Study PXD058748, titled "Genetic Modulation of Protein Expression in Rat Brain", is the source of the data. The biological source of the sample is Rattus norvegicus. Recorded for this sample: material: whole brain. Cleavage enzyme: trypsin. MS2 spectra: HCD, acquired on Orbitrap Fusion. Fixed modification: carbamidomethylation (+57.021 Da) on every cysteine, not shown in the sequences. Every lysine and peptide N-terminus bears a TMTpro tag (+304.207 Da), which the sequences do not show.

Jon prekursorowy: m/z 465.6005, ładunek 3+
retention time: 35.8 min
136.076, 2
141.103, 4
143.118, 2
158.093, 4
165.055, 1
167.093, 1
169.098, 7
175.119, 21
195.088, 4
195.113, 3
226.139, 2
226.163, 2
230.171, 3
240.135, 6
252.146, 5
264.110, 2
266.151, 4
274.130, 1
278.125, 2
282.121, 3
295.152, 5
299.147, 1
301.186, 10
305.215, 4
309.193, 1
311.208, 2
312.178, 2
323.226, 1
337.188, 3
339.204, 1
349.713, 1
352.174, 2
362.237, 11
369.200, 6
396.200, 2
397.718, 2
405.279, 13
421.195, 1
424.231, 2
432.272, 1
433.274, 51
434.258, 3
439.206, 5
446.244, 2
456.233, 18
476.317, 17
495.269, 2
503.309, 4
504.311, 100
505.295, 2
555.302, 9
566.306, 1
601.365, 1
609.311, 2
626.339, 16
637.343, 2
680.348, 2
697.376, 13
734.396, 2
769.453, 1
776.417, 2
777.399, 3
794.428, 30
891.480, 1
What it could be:
1. GAAPPAAVSGHR [0.99]
Mods: only the fixed ones; Theoretical neutral mass: 1393.7751 Da; Bonds covered: 11 of 11; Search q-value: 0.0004; Observed mass: 1393.780 Da; Order not shown by the fragments: none
Fragment annotation: 175.119 (y1), 312.178 (y2), 369.200 (y3), 456.233 (y4), 555.302 (y5), 626.339 (y6), 697.376 (y7), 794.428 (y8), 397.718 (y8^2), 891.480 (y9), 446.244 (y9^2), 362.237 (b1), 433.274 (b2), 504.311 (b3), 601.365 (b4), 769.453 (b6), 158.093 (y1-NH3), 295.152 (y2-NH3), 352.174 (y3-NH3), 439.206 (y4-NH3), 609.311 (y6-NH3), 680.348 (y7-NH3), 776.417 (y8-H2O), 777.399 (y8-NH3), 405.279 (a2), 476.317 (a3), 141.103 (internal AP-CO), 167.093 (internal GH-CO), 169.098 (internal AP), 195.088 (internal GH), 195.113 (internal PP), 240.135 (internal AAP), 264.110 (internal SGH-H2O), 266.151 (internal APP), 282.121 (internal SGH), 337.188 (internal AAPP), 339.204 (internal PAAV), 305.215 (cleaved tag)